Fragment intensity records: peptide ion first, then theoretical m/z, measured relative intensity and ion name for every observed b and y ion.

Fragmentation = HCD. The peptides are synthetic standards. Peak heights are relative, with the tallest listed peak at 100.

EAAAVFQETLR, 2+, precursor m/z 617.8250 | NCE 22
175.1190 | 4 "y1",
201.0870 | 7 "b2",
272.1241 | 13 "b3",
288.2030 | 4 "y2",
343.1612 | 19 "b4",
389.2507 | 6 "y3",
397.2138 | 5 "y6^2",
442.2296 | 20 "b5",
446.7480 | 5 "y7^2",
482.2665 | 3 "y8^2",
517.7851 | 9 "y9^2",
518.2933 | 16 "y4",
553.3036 | 1 "y10^2",
589.2980 | 5 "b6",
646.3519 | 23 "y5",
717.3566 | 2 "b7",
793.4203 | 100 "y6",
846.3992 | 1 "b8",
892.4887 | 36 "y7",
963.5258 | 18 "y8",
1034.5629 | 10 "y9"

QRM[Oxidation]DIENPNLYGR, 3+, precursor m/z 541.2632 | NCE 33
175.1190 | 11 "y1",
232.1404 | 20 "y2",
274.1183 | 19 "b4^2",
285.1670 | 4 "b2",
330.6603 | 4 "b5^2",
360.1954 | 65 "y6^2",
395.2037 | 50 "y3",
417.2169 | 2 "y7^2",
432.2024 | 3 "b3",
452.2031 | 5 "b7^2",
500.7295 | 5 "b8^2",
508.2878 | 55 "y4",
547.2293 | 53 "b4",
614.2930 | 2 "b10^2",
622.3307 | 53 "y5",
660.3134 | 27 "b5",
719.3835 | 100 "y6",
789.3560 | 36 "b6",
833.4265 | 20 "y7",
903.3989 | 36 "b7",
962.4690 | 6 "y8"

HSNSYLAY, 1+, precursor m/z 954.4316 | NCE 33
182.0812 | 3 "y1",
225.0982 | 100 "b2",
253.1183 | 5 "y2",
339.1411 | 39 "b3",
426.1732 | 57 "b4",
589.2365 | 73 "b5",
702.3206 | 86 "b6",
773.3577 | 64 "b7"

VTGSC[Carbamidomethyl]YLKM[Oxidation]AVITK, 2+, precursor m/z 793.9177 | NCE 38
147.1128 | 60 "y1",
201.1234 | 39 "b2",
248.1605 | 100 "y2",
258.1448 | 7 "b3",
345.1768 | 4 "b4",
361.2445 | 32 "y3",
460.3130 | 10 "y4",
531.3501 | 13 "y5",
668.2708 | 7 "b6",
678.3855 | 9 "y6",
693.8596 | 7 "y12^2",
744.3835 | 5 "y13^2",
781.3549 | 9 "b7",
806.4804 | 14 "y7",
909.4499 | 7 "b8",
919.5645 | 6 "y8",
1056.4852 | 7 "b9",
1082.6278 | 7 "y9",
1127.5223 | 16 "b10",
1226.5908 | 8 "b11",
1242.6584 | 5 "y10"

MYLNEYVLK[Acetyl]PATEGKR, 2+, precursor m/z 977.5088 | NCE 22
175.1190 | 6 "y1",
295.1111 | 5 "b2",
360.2354 | 4 "y3",
408.1952 | 2 "b3",
522.2381 | 2 "b4",
590.3256 | 2 "y5",
651.2807 | 9 "b5",
652.3721 | 2 "y11^2",
716.8934 | 1 "y12^2",
758.4155 | 100 "y7",
773.9149 | 12 "y13^2",
814.3440 | 6 "b6",
830.4568 | 15 "y14^2",
913.4124 | 13 "b7",
928.5211 | 34 "y8",
1026.4965 | 11 "b8",
1041.6051 | 35 "y9",
1140.6736 | 21 "y10",
1196.6021 | 29 "b9",
1303.7368 | 20 "y11",
1432.7794 | 5 "y12"

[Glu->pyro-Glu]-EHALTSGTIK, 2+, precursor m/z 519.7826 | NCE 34
147.1128 | 19 "y1",
249.0982 | 100 "b2",
260.1969 | 9 "y2",
320.1353 | 79 "b3",
361.2445 | 3 "y3",
418.2660 | 7 "y4",
433.2194 | 20 "b4",
464.2665 | 5 "y9^2",
505.2980 | 21 "y5",
534.2671 | 9 "b5",
606.3457 | 55 "y6",
621.2991 | 1 "b6",
678.3206 | 3 "b7",
719.4298 | 35 "y7",
779.3682 | 4 "b8",
790.4669 | 45 "y8"

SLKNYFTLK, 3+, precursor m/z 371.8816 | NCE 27
147.1128 | 66 "y1",
181.1259 | 4 "y3^2",
201.1234 | 14 "b2",
222.1343 | 1 "b4^2",
254.6601 | 5 "y4^2",
260.1969 | 32 "y2",
329.2183 | 7 "b3",
336.1918 | 3 "y5^2",
361.2445 | 100 "y3",
443.2613 | 31 "b4",
457.2607 | 39 "y7^2",
508.3130 | 36 "y4",
513.8027 | 10 "y8^2",
606.3246 | 47 "b5",
671.3763 | 10 "y5",
753.3930 | 1 "b6",
785.4192 | 21 "y6",
913.5142 | 1 "y7"

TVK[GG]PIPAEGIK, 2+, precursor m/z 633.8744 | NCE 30
147.1128 | 3 "y1",
201.1234 | 7 "b2",
317.2183 | 3 "y3",
443.2613 | 40 "b3",
446.2609 | 2 "y4",
533.8164 | 66 "y9^2",
583.3506 | 2 "y10^2",
614.3508 | 39 "y6",
653.3981 | 1 "b5",
727.4349 | 4 "y7",
824.4876 | 100 "y8",
1066.6255 | 16 "y9"

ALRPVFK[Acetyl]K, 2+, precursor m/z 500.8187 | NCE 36
147.1128 | 74 "y1",
185.1284 | 12 "b2",
317.2183 | 80 "y2",
341.2296 | 78 "b3",
427.7660 | 5 "b7^2",
464.2867 | 23 "y3",
537.3508 | 49 "b5",
660.4079 | 38 "y5",
684.4191 | 100 "b6",
816.5090 | 18 "y6",
854.5247 | 45 "b7"